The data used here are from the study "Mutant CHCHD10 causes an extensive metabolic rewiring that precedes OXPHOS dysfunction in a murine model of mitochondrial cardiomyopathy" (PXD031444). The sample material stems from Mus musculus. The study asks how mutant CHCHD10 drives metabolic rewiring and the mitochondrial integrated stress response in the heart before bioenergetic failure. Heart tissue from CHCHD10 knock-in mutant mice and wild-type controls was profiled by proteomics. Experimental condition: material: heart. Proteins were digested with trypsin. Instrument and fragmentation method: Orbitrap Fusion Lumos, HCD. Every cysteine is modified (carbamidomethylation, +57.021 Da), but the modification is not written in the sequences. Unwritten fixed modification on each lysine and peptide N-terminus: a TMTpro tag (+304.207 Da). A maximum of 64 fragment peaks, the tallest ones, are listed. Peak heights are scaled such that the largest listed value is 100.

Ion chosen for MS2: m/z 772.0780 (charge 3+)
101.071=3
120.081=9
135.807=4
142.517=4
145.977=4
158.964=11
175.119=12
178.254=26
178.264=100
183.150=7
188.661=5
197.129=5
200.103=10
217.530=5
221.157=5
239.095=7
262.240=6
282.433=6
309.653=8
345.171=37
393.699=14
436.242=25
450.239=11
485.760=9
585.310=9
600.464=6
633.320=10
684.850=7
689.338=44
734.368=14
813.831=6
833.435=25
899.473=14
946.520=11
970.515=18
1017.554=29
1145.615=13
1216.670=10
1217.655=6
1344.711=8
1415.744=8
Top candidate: CH(+15.99)APLAQAQALVTSELER 90%
Elemental formula: C92[13C]7H165N27[15N]2O32S
Mass error: +2.2 ppm
Intensity explained: 55%
Cleavages seen: 12 of 17
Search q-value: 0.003
Protein match: Protein FAM136A (Fam136a, Q9CR98)
Species: Mus musculus
Peaks accounted for:
ion	m/z
Q immonium	101.071
y1	175.119
internal AQ	200.103
b2²⁺	309.653
b3²⁺	345.171
b4²⁺	393.699
b5²⁺	450.239
b6²⁺	485.760
b8²⁺	585.310
y5	633.320
b10²⁺	684.850
b3	689.338
y6	734.368
y7	833.435
b5	899.473
y8	946.520
b6	970.515
y9	1017.554
y10	1145.615
y12	1344.711
y13	1415.744